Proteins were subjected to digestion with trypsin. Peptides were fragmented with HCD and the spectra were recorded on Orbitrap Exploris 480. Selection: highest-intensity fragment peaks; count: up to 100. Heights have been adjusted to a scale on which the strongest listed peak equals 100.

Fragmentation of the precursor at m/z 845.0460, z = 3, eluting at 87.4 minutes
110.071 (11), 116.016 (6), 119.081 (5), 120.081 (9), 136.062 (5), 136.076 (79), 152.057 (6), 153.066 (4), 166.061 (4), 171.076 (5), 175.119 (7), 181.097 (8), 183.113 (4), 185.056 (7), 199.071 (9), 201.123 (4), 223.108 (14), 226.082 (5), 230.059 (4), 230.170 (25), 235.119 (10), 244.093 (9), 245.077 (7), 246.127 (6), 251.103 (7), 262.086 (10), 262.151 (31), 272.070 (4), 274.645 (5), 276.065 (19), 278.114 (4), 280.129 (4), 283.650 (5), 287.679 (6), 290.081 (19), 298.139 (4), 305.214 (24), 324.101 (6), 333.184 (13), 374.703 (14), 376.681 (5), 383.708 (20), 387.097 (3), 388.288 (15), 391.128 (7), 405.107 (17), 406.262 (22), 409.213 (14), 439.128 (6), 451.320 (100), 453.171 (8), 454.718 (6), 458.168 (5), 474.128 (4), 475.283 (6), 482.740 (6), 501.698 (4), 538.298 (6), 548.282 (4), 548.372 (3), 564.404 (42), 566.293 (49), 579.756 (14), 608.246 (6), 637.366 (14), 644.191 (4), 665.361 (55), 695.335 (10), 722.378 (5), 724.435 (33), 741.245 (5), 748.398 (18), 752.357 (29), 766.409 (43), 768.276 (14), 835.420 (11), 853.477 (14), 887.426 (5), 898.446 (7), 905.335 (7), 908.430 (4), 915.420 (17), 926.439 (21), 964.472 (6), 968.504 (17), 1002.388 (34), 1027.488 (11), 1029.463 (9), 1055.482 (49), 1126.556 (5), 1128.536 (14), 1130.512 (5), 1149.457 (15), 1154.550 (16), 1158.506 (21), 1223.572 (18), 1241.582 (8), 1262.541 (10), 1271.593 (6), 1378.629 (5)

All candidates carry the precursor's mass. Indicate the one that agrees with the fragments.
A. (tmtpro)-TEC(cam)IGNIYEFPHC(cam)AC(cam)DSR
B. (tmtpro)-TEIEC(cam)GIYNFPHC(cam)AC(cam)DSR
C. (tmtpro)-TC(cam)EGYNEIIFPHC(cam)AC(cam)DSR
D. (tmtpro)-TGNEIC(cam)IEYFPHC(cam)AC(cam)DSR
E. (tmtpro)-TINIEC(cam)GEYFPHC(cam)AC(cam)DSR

Candidate C: (tmtpro)-TC(cam)EGYNEIIFPHC(cam)AC(cam)DSR. Matched b and y ion counts: 11 for A, 10 for B, 18 for C, 10 for D and 10 for E.

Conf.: very high
Peak labels:
- Imm-H, 110.071
- Imm-F, 120.081
- Imm-Y, 136.076
- y1, 175.119
- y2, 262.151
- intact tag, 305.214
- b1, 406.262
- y7²⁺, 453.171
- y8²⁺, 501.698
- a2, 538.298
- b2-H2O, 548.282
- b2, 566.293
- y5, 608.246
- b3, 695.335
- internal PHC(cam)AC(cam)D, 741.245
- b4, 752.357
- y6, 768.276
- a5, 887.426
- y7, 905.335
- b5, 915.420
- y8, 1002.388
- b6, 1029.463
- a7, 1130.512
- y9, 1149.457
- b7, 1158.506
- y10, 1262.541
- b8, 1271.593